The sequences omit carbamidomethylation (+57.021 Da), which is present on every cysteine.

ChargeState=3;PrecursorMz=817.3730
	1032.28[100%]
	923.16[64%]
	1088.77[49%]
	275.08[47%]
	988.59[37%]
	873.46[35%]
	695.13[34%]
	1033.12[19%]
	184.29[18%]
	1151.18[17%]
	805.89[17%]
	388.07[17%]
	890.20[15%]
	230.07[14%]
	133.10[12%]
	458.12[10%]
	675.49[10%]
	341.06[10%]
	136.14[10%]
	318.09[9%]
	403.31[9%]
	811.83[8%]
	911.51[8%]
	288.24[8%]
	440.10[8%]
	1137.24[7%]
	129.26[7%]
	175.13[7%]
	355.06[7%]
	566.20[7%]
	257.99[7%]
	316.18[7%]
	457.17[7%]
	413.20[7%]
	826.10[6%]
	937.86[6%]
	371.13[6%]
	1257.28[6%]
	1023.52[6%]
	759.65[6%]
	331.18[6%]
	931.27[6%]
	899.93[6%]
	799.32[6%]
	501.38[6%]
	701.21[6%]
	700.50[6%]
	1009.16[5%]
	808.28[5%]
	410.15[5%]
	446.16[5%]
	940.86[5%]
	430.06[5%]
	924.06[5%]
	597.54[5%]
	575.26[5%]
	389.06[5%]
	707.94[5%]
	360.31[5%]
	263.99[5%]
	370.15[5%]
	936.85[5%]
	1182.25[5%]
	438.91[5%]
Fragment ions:
y1 175.13
y2 331.18
y4 575.26
y4++ 288.24
y6++ 403.31
y11++ 695.13
y14++ 873.46
y15++ 923.16
y16++ 988.59
y17++ 1032.28
y18++ 1088.77
b2 275.08
b3 388.07
b2-NH3 257.99
b3-H2O 370.15
b3-NH3 371.13
b4-H2O 457.17
a1 133.10
a3 360.31
b3 isotope 389.06
Candidate sequences:
1. CNLSMVDLEPVEEEDDLMRR | 99%
Mass error: +2.0 ppm
Cleavages seen: 10 of 19
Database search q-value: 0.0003
Observed mass: 2449.097 Da
Order taken from the database: C1-N2, D7-E9, P10-E14, L17-M18

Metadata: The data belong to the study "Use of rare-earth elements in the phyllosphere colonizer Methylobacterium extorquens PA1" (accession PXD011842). The sample is from Methylorubrum extorquens PA1. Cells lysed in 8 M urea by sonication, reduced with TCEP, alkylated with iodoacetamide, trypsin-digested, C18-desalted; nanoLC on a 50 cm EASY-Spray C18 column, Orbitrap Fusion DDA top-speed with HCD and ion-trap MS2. The digestion used trypsin. Instrument and fragmentation method: Orbitrap Fusion, HCD. Low-resolution MS/MS; allow 0.5 m/z on fragment masses.